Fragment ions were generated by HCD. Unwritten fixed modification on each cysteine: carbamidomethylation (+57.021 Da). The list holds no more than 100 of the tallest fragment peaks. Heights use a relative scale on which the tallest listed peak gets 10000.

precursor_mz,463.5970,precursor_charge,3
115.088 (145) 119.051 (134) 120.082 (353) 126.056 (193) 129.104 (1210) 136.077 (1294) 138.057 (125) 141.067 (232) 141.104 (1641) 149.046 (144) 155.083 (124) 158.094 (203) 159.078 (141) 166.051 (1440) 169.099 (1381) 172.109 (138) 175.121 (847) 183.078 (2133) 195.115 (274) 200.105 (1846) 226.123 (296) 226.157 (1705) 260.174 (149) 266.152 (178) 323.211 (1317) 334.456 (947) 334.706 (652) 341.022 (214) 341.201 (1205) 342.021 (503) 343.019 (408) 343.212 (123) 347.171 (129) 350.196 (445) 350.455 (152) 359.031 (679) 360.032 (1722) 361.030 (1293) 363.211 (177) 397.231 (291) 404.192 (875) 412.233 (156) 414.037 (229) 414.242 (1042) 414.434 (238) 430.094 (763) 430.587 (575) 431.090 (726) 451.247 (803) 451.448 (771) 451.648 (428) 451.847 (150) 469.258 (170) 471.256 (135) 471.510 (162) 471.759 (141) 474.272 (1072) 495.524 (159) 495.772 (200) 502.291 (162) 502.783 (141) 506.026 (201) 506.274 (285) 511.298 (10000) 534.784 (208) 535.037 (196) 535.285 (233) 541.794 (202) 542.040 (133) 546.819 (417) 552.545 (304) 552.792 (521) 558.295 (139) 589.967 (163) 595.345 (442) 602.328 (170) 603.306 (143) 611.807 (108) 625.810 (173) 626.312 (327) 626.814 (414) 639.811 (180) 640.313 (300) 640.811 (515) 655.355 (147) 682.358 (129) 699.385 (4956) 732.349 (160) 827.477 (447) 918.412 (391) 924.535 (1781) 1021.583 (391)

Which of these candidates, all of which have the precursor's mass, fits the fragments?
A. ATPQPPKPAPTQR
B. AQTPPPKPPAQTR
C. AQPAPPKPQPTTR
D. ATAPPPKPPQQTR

AQPAPPKPQPTTR, listed as C.

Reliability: confident
Fragment assignments:
175.12,y1
474.27,y4
602.33,y5
699.39,y6
350.20,y6²⁺
827.48,y7
414.24,y7²⁺
924.54,y8
1021.58,y9
511.30,y9²⁺
546.82,y10²⁺
595.35,y11²⁺
397.23,y11³⁺
200.11,b2
158.09,y1-NH3
682.36,y6-NH3
502.29,y9-H2O²⁺
502.78,y9-NH3²⁺
183.08,b2-NH3
172.11,a2
141.10,int. PA-CO
169.10,int. PA
195.12,int. PP
226.16,int. PK
266.15,int. PAP
323.21,int. PPK